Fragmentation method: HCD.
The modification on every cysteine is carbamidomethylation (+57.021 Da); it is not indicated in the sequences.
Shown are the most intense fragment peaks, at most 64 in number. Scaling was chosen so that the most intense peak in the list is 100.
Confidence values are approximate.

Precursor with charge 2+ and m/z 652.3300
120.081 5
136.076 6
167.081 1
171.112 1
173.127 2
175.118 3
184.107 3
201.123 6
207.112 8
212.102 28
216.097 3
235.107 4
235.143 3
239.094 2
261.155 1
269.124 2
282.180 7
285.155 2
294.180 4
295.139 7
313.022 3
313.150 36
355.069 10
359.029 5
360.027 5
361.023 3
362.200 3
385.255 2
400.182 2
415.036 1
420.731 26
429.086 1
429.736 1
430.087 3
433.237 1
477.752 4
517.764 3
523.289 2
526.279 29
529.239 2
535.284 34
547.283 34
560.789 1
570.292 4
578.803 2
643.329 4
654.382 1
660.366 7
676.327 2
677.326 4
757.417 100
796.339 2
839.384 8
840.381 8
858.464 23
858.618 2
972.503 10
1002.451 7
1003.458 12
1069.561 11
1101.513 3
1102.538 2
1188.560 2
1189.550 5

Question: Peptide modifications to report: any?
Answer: No, none to report.

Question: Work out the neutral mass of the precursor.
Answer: 1302.645 Da [(m/z − 1.00728) × 2].

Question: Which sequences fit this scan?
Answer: FSPNTPLPSTSR
ID confidence: fairly confident

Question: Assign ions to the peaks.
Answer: 175.118 y1 | 547.283 y5 | 660.366 y6 | 757.417 y7 | 858.464 y8 | 429.736 y8++ | 972.503 y9 | 1069.561 y10 | 535.284 y10++ | 578.803 y11++ | 235.107 b2 | 420.731 y8-H2O++ | 477.752 y9-H2O++ | 526.279 y10-H2O++ | 529.239 b5-H2O | 207.112 a2 | 643.329 parent-H2O++ | 184.107 internal PN-CO | 212.102 internal PN | 216.097 internal NT | 295.139 internal PNT-H2O | 313.150 internal PNT | 400.182 internal SPNT | 523.289 internal PNTPL | 120.081 F immonium